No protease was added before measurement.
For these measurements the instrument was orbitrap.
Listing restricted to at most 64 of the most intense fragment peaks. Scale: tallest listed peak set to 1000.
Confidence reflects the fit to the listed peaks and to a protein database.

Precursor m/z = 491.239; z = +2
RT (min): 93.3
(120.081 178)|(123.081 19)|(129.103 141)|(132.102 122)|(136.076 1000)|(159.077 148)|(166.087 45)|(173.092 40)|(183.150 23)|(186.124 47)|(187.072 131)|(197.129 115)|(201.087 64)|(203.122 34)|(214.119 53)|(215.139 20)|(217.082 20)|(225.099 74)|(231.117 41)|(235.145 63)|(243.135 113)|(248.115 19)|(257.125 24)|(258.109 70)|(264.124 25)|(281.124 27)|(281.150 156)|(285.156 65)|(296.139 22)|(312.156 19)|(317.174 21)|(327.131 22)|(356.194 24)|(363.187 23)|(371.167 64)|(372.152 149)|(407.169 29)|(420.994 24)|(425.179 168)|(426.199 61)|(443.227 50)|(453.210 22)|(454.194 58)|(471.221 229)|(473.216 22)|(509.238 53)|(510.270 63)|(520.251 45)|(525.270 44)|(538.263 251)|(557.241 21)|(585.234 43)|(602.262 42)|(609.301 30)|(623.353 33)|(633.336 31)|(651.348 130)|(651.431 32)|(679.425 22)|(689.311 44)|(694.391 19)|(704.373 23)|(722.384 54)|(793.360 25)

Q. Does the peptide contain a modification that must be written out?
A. Negative.

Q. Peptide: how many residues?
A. It contains 9 residues.

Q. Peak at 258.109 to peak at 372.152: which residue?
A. That is a gap of 114.043, so it matches asparagine (N) (residue mass 114.043).

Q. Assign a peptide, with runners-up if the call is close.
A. DAANVMVYV [confident]

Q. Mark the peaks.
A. y2+ (281.150), b2+ (187.072), b3+ (258.109), b4+ (372.152), b5+ (471.221), b6+ (602.262), b5-H2O+ (453.210), b5-NH3+ (454.194), b6-NH3+ (585.234), a2+ (159.077), a5+ (443.227), NV-CO internal (186.124), VM-CO internal (203.122), NV internal (214.119), VM internal (231.117), AAN internal (257.125), ANV internal (285.156), AANV internal (356.194), immonium Y (136.076)

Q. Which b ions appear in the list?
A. b2, b3, b4, b5 and b6.

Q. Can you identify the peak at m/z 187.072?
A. m/z 187.072 is due to b2+, that is, the first 2 residues (DA), charge 1+.

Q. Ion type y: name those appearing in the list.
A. y2.